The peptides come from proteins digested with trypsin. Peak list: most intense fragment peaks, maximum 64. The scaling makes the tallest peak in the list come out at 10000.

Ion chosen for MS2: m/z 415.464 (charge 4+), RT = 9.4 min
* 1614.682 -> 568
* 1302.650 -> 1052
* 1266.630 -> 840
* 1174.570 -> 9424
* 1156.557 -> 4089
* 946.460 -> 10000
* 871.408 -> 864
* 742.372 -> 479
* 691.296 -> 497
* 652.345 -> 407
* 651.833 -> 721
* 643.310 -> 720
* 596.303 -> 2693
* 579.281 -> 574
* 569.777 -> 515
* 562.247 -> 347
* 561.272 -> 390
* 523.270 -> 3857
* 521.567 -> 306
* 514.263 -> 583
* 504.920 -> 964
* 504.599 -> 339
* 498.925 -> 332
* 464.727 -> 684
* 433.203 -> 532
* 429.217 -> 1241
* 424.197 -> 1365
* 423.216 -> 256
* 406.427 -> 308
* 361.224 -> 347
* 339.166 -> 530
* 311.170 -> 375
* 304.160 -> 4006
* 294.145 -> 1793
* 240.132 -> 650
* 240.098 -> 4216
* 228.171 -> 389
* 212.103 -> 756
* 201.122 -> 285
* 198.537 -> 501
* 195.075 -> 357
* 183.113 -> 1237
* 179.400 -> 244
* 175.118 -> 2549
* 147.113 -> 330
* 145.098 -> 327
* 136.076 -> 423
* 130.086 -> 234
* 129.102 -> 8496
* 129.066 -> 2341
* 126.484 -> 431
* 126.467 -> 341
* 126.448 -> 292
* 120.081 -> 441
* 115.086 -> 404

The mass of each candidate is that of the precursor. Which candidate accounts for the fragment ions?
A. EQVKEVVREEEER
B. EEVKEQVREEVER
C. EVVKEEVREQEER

A.

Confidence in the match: firm
Assignments:
175.118,y1
304.160,y2
433.203,y3
562.247,y4
691.296,y5
424.197,y6++
946.460,y7
523.270,y8++
1174.570,y9
1302.650,y10
651.833,y10++
464.727,y7-H2O++
514.263,y8-H2O++
1156.557,y9-H2O
579.281,y9-NH3++
643.310,y10-NH3++
240.098,b2-H2O
339.166,b3-H2O
596.303,b5-H2O
228.171,int VK